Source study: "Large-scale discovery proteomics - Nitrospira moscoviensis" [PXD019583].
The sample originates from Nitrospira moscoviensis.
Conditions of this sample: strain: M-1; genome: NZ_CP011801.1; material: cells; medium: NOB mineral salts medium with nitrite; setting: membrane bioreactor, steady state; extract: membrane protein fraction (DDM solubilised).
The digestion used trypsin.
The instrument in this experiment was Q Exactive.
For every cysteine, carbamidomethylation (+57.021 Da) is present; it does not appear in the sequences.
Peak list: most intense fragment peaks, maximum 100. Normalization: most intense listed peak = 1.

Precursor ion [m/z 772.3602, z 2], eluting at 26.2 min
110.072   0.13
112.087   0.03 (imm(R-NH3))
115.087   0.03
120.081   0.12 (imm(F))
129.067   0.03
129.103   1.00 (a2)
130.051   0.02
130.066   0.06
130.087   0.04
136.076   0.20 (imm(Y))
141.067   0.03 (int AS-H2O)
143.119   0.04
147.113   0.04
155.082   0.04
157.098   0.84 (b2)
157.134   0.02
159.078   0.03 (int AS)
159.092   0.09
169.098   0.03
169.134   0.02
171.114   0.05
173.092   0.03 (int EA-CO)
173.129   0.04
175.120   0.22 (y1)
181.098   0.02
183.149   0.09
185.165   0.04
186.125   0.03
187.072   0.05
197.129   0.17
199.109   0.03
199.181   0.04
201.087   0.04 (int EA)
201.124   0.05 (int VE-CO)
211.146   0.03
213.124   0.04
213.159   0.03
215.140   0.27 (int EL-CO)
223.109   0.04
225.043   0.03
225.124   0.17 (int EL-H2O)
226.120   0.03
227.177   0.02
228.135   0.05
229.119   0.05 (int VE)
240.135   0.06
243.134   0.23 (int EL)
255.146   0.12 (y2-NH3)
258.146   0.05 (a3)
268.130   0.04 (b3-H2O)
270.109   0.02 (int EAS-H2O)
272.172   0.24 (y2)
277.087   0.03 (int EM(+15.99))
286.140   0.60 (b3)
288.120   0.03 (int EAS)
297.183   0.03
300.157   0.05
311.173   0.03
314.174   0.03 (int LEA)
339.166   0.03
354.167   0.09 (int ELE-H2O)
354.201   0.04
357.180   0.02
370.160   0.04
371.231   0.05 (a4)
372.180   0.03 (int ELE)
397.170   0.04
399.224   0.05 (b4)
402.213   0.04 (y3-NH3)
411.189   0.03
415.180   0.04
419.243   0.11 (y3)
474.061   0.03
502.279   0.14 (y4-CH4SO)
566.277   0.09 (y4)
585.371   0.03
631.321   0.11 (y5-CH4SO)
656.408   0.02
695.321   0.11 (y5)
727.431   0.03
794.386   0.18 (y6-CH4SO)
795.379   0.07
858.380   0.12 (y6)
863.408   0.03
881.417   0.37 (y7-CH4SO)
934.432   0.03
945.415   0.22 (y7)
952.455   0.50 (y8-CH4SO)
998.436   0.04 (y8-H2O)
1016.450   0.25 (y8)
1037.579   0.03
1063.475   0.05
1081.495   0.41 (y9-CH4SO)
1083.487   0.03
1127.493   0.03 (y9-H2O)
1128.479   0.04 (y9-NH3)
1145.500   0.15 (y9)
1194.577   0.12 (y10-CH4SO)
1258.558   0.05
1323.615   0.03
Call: GVELEASYEM(+15.99)FPR
Reliability: 0.99
Mods: oxidation on M10
Elemental formula: C68H102N16O23S
Error: +2.2 ppm
Intensity explained: 77%
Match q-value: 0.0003
Source protein: TonB-dependent receptor (NITMOv2_1614, A0A0K2GAR6)
Species: Nitrospira moscoviensis
Neutral mass: 1542.706 Da
Order not shown by the fragments: G1-V2